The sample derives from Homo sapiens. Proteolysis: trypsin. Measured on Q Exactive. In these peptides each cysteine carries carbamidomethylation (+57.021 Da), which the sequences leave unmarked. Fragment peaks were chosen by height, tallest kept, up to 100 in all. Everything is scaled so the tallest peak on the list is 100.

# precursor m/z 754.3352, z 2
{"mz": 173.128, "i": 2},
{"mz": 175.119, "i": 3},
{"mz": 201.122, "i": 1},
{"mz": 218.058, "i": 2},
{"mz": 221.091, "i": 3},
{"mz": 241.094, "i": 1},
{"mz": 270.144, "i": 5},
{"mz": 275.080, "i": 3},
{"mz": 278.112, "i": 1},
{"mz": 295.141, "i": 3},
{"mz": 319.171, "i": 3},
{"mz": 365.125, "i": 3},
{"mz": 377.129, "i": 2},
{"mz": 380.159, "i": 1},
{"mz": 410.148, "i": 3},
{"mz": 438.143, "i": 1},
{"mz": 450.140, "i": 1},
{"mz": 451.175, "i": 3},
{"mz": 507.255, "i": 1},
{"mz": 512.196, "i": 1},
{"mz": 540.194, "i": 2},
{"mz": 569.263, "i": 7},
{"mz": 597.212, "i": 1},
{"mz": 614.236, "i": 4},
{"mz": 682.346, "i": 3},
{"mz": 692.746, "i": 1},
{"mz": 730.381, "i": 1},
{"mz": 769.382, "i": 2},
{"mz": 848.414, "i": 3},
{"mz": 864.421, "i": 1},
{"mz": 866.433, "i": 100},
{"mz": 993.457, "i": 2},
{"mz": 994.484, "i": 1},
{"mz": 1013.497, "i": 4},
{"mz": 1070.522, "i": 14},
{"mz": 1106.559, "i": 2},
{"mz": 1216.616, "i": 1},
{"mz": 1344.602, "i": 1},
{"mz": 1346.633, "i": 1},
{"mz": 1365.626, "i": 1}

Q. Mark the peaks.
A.
* 175.119 = y1
* 319.171 = y3
* 569.263 = y5
* 682.346 = y6
* 769.382 = y7
* 866.433 = y8
* 1013.497 = y9
* 507.255 = y9++
* 1070.522 = y10
* 1344.602 = y13
* 221.091 = b2
* 278.112 = b3
* 438.143 = b4
* 848.414 = y8-H2O
* 410.148 = a4
* 173.128 = SL-CO internal
* 201.122 = SL internal
* 218.058 = GC internal
* 275.080 = GGC internal
* 365.125 = CGF internal

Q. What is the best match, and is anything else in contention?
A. YGGCGFPSLSYGSR 99%

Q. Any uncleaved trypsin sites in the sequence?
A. None present.

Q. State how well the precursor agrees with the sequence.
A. The deviation from the calculated m/z of 754.3354 is -0.2 ppm.